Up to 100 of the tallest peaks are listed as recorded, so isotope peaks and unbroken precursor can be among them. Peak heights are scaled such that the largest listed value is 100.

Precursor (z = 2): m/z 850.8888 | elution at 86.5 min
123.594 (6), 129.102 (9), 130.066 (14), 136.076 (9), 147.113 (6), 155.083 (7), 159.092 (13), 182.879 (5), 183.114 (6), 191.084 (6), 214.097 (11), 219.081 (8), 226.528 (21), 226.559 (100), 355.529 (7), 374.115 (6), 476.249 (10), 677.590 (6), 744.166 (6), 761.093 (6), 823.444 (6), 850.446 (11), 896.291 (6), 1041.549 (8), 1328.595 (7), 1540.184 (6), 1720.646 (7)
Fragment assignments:
y1-H2O	129.102
Y immonium	136.076
y1	147.113
W immonium	159.092
y4	476.249
y7	823.444
y12	1328.595
Top hit: WWDFGADAYINTNK, probability 90%
Chemical formula: C80H105N19O23
Precursor mass error: -0.0 ppm
Matched intensity: 19%
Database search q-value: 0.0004

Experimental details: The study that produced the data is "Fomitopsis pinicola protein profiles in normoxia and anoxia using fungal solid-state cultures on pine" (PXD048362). The sample is from Fomitopsis pinicola. Digestion protease: trypsin. MS used: Orbitrap Exploris 480.